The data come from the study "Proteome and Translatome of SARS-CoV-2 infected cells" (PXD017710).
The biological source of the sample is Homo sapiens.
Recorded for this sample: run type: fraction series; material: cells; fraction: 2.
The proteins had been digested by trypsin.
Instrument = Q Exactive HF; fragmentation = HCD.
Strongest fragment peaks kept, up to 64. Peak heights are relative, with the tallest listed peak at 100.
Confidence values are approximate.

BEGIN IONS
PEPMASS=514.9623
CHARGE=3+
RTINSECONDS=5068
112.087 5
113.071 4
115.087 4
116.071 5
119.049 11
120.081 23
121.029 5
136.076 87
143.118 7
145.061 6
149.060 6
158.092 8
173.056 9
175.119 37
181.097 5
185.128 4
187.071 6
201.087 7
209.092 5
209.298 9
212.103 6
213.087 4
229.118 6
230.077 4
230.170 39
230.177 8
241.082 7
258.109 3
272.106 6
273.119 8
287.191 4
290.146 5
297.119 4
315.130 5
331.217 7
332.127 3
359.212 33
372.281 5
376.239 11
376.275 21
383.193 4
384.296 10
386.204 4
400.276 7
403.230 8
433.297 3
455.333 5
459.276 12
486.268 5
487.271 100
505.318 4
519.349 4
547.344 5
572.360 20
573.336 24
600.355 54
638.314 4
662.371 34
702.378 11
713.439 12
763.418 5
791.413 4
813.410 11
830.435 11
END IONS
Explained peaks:
112.087  Imm-R-NH3
158.092  y1-NH3
175.119  y1
187.071  EG internal
229.118  LD internal
230.170  cleaved tag
258.109  QE internal
273.119  y2-NH3
290.146  y2
297.119  QEG-H2O internal
315.130  QEG internal
331.217  a1
359.212  b1
386.204  y3-NH3
403.230  y3
459.276  a2
487.271  b2
572.360  a3
573.336  y5
600.355  b3
702.378  y6
713.439  b4
813.410  y7-NH3
830.435  y7
Candidates, best first:
- [TMT6plex]-EQLIQEGLLDR	0.99
PTMs: a TMT 6/10/11-plex tag on the N-terminus
Formula: C64[13C]4H116N17[15N]O22
Mass error: +2.2 ppm
Intensity explained: 54%
Cleavages seen: 9 of 10
Protein's organism: Homo sapiens
Neutral mass: 1541.865 Da